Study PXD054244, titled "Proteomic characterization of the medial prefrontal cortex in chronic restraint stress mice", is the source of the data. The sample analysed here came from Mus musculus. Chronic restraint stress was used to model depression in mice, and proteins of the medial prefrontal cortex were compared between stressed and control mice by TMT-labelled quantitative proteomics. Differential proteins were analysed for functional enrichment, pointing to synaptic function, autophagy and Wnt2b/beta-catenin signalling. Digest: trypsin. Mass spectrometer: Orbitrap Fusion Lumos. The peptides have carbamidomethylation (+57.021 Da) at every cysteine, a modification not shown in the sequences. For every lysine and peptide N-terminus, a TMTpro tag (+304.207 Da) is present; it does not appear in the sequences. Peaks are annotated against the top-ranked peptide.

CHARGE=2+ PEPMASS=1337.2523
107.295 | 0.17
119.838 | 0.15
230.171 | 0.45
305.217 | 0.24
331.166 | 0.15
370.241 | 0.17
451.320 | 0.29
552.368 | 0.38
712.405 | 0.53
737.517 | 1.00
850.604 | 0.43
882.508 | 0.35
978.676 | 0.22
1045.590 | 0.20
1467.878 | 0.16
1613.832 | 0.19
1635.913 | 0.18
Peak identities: 451.320 -> y1, 552.368 -> y2, 712.405 -> y3, 882.508 -> y5, 737.517 -> b1, 850.604 -> b2, 978.676 -> b3, 305.217 -> tag ion
Best match: KIQESYGDVYGICTK (0.99)
Mods: only the fixed ones; Elemental formula: C101[13C]21H196N22[15N]6O35S; Error: +8.8 ppm; Bonds covered: 7 of 14; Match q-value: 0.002; Source protein: Plasma membrane calcium-transporting ATPase 1 (Atp2b1, G5E829); Residues the ladder does not order: E4-Y10, G11-I12